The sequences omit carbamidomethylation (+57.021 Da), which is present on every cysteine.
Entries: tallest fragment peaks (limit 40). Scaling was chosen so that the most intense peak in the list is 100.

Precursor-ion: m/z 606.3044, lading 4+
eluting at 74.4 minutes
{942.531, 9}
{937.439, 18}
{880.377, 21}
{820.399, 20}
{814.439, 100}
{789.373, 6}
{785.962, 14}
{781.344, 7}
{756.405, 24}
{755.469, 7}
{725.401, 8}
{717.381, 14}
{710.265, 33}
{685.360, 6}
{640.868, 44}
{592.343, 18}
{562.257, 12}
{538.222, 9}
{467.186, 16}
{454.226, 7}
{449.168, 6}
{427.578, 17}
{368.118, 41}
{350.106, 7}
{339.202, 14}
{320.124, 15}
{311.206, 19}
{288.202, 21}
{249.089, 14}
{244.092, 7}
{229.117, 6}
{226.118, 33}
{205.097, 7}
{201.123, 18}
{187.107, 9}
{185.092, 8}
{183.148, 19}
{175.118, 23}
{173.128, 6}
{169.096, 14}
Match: DDHVAGDLGFDPAGLKPAGATELR
Certainty: very strong, 99%
Modified residues: none; Chemical formula: C105H164N30O36; Monoisotopic mass: 2421.1925 Da; Precursor error: -1.6 ppm; Explained intensity: 70%; Bond coverage: 12 of 23; Protein's organism: Phaeocystis antarctica
Interpreted peaks:
169.096	int(PA)
175.118	y1
201.123	int(DL-28)
205.097	int(GF)
226.118	int(PAG)
229.117	int(DL)
244.092	int(AGD)
288.202	y2
320.124	int(GFD)
339.202	int(PAGL)
350.106	b3-18
368.118	b3
427.578	y13^3
467.186	b4
538.222	b5
592.343	y12^2
640.868	y13^2
710.265	b7
717.381	y7
814.439	y8
880.377	b9
942.531	y9

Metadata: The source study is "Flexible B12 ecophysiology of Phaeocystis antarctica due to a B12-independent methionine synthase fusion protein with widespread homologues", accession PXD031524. Sample origin: Phaeocystis antarctica. The proteins were cleaved with trypsin. Instrument | Q Exactive.